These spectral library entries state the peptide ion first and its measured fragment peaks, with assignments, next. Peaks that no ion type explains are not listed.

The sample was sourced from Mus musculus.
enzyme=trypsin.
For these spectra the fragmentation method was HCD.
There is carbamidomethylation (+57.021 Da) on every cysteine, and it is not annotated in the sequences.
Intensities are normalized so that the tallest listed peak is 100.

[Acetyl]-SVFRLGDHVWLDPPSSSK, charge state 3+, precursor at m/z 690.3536
1) '102.055': 6 [a1]
2) '110.072': 69 [imm(H)]
3) '120.081': 27 [imm(F)]
4) '129.103': 64 [y1-H2O]
5) '130.087': 18 [y1-NH3]
6) '143.118': 12 [int LG-CO]
7) '147.113': 22 [y1]
8) '159.092': 22 [imm(W)]
9) '171.113': 5 [int LG]
10) '211.108': 5 [b2-H2O]
11) '234.145': 11 [y2]
12) '282.146': 4 [int PPS]
13) '321.177': 5 [y3]
14) '477.744': 39 [b8++]
15) '505.261': 16 [y5]
16) '527.277': 6 [b9++]
17) '584.305': 13 [y6-H2O]
18) '602.315': 100 [y6]
19) '717.344': 5 [y7]
20) '734.373': 7 [b12++]
21) '817.421': 76 [b7]
22) '830.427': 4 [y8]
23) '954.483': 28 [b8]
24) '1016.508': 6 [y9]
25) '1025.550': 5 [a9]
26) '1053.552': 6 [b9]
How sure: 0.99

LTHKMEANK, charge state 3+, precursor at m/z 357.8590
1) '102.055': 4 [imm(E)]
2) '104.053': 4 [imm(M)]
3) '110.072': 67 [imm(H)]
4) '129.102': 100 [y1-H2O]
5) '130.087': 35 [y1-NH3]
6) '147.113': 37 [y1]
7) '187.144': 9 [a2]
8) '244.130': 6 [y2-NH3]
9) '261.156': 11 [y2]
10) '332.193': 7 [y3]
11) '429.219': 7 [y7++]
12) '460.223': 4 [int KMEA]
13) '461.235': 4 [y4]
14) '592.276': 11 [y5]
15) '720.372': 9 [y6]
How sure: 0.99